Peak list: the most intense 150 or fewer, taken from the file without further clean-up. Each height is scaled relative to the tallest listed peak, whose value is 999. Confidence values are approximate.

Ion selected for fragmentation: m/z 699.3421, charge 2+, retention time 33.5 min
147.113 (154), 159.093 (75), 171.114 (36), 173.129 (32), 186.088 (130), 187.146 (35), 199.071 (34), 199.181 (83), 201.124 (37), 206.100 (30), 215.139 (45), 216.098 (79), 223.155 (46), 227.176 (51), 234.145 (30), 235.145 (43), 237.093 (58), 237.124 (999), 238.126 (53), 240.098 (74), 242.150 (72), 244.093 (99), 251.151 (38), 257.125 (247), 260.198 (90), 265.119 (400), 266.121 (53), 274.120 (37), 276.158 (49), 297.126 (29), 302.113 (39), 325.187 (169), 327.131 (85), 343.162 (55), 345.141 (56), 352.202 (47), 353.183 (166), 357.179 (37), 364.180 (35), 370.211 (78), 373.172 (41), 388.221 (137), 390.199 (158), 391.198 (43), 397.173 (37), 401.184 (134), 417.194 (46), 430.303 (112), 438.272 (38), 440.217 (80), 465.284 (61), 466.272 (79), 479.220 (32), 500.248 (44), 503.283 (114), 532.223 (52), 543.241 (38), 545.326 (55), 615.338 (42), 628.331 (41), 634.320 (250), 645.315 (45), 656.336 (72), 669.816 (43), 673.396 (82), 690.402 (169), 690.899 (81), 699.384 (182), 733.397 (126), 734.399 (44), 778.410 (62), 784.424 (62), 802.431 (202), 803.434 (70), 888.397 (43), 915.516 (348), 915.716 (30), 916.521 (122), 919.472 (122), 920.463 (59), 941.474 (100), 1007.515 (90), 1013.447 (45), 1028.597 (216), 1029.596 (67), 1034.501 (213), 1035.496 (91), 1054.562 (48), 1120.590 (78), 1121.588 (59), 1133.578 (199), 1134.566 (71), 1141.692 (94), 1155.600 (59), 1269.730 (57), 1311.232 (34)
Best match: TYVDWVMINEK
Estimated probability: 99%
Modified residues: none; Molecular formula: C64H96N14O19S; Calculated mass: 1396.6697 Da; Explained intensity: 39%; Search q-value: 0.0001
Peak labels: 237.124: a2; 265.119: b2; 634.320: y5; 1034.501: y8; 1133.578: y9; 390.199: y3; 147.113: y1; 401.184: VDW internal; 733.397: y6; 919.472: y7; 503.283: y4; 1035.496: y8 M+1; 159.093: W immonium; 238.126: a2 M+1; 266.121: b2 M+1; 532.223: DWVM internal; 276.158: y2; 417.194: WVM internal; 734.399: y6 M+1; 500.248: VDWV internal; 373.172: y3-NH3; 357.179: INE internal; 364.180: b3; 479.220: b4

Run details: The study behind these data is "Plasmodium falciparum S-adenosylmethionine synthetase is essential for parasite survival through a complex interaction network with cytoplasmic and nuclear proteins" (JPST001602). Conditions of this sample: organism: Plasmodium falciparum; strain: NF54; extract: streptavidin pull-down of biotinylated proteins; method: nanoLC-MS/MS Orbitrap Exploris 480 DDA positive mode. For digestion, trypsin was used. Tandem mass spectra were obtained by HCD.